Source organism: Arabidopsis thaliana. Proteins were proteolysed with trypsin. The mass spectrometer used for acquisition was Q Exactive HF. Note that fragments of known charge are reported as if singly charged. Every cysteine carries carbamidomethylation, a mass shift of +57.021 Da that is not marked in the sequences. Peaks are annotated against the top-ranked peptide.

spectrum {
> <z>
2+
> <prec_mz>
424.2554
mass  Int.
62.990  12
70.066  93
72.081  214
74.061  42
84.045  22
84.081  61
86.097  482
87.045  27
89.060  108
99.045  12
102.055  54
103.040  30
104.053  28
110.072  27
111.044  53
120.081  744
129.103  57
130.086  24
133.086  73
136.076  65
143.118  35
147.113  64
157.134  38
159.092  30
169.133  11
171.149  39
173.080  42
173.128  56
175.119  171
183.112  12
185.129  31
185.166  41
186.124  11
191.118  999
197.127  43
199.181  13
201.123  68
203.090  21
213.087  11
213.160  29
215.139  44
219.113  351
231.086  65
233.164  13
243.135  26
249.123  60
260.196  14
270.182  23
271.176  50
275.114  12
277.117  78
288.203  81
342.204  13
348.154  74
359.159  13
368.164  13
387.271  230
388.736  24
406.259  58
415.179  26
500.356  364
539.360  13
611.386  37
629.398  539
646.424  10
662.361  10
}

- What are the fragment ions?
  72.081 = Imm-V; 84.045 = Imm-E-H2O; 86.097 = Imm-L/I; 102.055 = Imm-E; 120.081 = Imm-F; 175.119 = y1; 185.166 = internal IV-CO; 191.118 = a2; 213.160 = internal IV; 215.139 = internal EI-CO; 219.113 = b2; 243.135 = internal EI; 249.123 = internal FE-CO; 271.176 = y2-NH3; 277.117 = internal FE; 288.203 = y2; 342.204 = internal EIV; 348.154 = b3; 387.271 = y3; 388.736 = y6++; 500.356 = y4; 611.386 = y5-H2O; 629.398 = y5

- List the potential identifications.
  AFEIVIR, probability 0.99

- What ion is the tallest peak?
  The signal at m/z 191.118 corresponds to a2, namely the first 2 residues (AF), charge 1+, minus CO.

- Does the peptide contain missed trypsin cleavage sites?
  Missed cleavages: none.